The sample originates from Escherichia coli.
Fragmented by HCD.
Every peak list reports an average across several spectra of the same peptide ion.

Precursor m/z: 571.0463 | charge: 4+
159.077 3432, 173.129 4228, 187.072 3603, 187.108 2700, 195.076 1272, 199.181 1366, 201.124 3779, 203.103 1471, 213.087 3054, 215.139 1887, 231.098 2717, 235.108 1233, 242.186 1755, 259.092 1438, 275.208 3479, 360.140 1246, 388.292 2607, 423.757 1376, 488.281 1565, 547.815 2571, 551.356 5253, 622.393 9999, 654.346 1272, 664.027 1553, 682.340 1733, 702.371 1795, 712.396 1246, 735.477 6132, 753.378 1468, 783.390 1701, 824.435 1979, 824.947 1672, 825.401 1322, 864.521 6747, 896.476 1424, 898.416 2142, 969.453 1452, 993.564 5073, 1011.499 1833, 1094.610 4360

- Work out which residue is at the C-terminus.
  It is lysine (K).

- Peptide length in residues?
  It contains 19 residues.

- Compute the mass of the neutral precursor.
  It comes to 2280.156 Da, via (m/z − 1.00728) × 4.

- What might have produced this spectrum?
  {"ADLEM[+57.0215]QIESLTEELAYLKK": 0.85, "ADLE[+57.0215]MQIESLTEELAYLKK": 0.10}

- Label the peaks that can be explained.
  y2 = 275.208, y3 = 388.292, y4 = 551.356, y5 = 622.393, y6 = 735.477, y7 = 864.521, y8 = 993.564, y9 = 1094.610, y9^2+ = 547.815, y12^2+ = 712.396, b2 = 187.072, y7-18^2+ = 423.757, y8-18^2+ = 488.281, a2 = 159.077, int. SL-28 = 173.129, int. SL = 201.124, int. TE-28 = 203.103, int. TE-18 = 213.087, int. LT = 215.139, int. TE = 231.098, int. AY = 235.108, int. LK = 242.186, int. EE = 259.092, int. TEE = 360.140

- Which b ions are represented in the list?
  b2.

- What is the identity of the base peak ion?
  The signal at m/z 622.393 is annotated y5: the last 5 residues (AYLKK), charge 1+.